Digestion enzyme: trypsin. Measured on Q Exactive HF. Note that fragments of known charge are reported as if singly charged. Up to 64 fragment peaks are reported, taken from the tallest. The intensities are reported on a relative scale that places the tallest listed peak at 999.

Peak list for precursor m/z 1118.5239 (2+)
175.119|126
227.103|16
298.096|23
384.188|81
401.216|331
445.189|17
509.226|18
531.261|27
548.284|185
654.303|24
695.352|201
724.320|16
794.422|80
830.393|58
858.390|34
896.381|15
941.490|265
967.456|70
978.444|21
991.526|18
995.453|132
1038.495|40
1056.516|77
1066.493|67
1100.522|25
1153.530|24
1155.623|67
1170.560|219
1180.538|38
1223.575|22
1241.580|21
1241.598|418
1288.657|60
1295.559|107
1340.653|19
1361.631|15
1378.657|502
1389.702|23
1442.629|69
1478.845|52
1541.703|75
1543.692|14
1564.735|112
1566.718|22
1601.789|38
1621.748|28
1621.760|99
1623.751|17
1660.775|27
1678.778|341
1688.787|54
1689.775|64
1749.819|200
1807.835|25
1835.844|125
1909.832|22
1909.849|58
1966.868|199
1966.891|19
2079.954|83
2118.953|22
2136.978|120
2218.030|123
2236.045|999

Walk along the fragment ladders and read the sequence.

Charge 2+ and m/z 1118.5239 put the neutral mass of the precursor at 2235.033 Da.

y series, C-terminal end first, starting from the mass of water plus a proton (19.018):
y1 175.119: +156.101 = R
y3 401.216: +226.097 = a gap that may be E + P (this step gives no order)
y4 548.284: +147.068 = F
y5 695.352: +147.068 = F
y6 794.422: +99.070 = V
y7 941.490: +147.068 = F
y8 1056.516: +115.026 = D
y9 1170.560: +114.044 = N
y10 1241.598: +71.038 = A
y11 1378.657: +137.059 = H
y12 1564.735: +186.078 = W
y13 1621.760: +57.025 = G
y14 1678.778: +57.018 = G
y15 1749.819: +71.041 = A
y16 1909.849: +160.030 = C(+57.02)
y17 1966.868: +57.019 = G
y18 2079.954: +113.086 = L/I
y19 2136.978: +57.024 = G
From the end of the y ladder to the whole peptide (MH+): 99.06 = V

b ladder from the N-terminus, baseline proton = 1.007:
b 858.390: +857.383 = an unresolved gap
b 995.453: +137.063 = H
b 1066.493: +71.040 = A
b 1180.538: +114.045 = N
b 1295.559: +115.021 = D
b 1442.629: +147.070 = F
b 1541.703: +99.074 = V
b 1835.844: +294.141 = maybe F + F
From the last b ion to the whole peptide (MH+, less water): 382.19 = an unresolved gap

From these steps alone: VGLGC(+57.02)AGGWHANDFVFF<226.097>R. Each L may be isoleucine.

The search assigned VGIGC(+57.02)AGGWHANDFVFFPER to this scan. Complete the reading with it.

Gap 226.097 -> PE (226.095)
Total: 2235.032 Da calculated, 2235.033 Da from the precursor.

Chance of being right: 0.99
Fragment annotation: p+ 2236.045, y11+ 1378.657, y10+ 1241.598, y14+ 1678.778, y3+ 401.216, y7+ 941.490, y9+ 1170.560, y5+ 695.352, y15+ 1749.819, y17+ 1966.868, y4+ 548.284, b10+ 995.453, y1+ 175.119, b17+ 1835.844, y19+ 2136.978, y12+ 1564.735, b13+ 1295.559, y13+ 1621.760, y18+ 2079.954, y3-NH3+ 384.188, y6+ 794.422, y8+ 1056.516, b15+ 1541.703, a10+ 967.456, b14+ 1442.629, b11+ 1066.493, y16+ 1909.849, a11+ 1038.495, b12+ 1180.538, b9+ 858.390, y4-NH3+ 531.261, y14-H2O+ 1660.775, a17+ 1807.835, y9-NH3+ 1153.530, b8-H2O+ 654.303, y19-H2O+ 2118.953, int. WHAN 509.226, int. PE 227.103, y11-NH3+ 1361.631